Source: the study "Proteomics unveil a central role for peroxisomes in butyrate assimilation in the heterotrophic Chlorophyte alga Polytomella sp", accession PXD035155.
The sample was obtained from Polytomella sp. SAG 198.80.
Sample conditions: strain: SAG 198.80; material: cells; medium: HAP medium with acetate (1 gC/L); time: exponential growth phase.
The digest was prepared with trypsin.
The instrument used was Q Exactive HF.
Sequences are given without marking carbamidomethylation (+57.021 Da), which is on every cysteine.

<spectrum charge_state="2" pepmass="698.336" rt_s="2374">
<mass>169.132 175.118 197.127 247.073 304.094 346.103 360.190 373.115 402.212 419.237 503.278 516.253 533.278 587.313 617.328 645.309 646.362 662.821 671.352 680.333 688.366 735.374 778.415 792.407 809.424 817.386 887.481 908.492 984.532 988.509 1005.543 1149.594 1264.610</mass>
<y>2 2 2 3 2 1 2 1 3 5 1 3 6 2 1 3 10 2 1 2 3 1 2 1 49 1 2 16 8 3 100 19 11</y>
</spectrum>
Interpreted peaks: 175.118 y1, 419.237 y3, 533.278 y4, 646.362 y5, 809.424 y6, 908.492 y7, 1005.543 y8, 503.278 y8++, 1149.594 y10, 247.073 b2, 304.094 b3, 402.212 y3-NH3, 516.253 y4-NH3, 988.509 y8-NH3, 373.115 b4-H2O, 169.132 int. PV-CO, 197.127 int. PV, 360.190 int. PVY, 587.313 int. PVYLN
Call: MN[Deamidated]GSPVYLNPFR (0.99)
PTMs: deamidation on N2 | Elemental formula: C63H94N16O18S | Monoisotopic mass: 1394.6653 Da | Bond coverage: 9 of 11 | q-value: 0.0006 | Observed mass: 1394.657 Da | Residues whose order the peaks leave open: M1-N2, P10-F11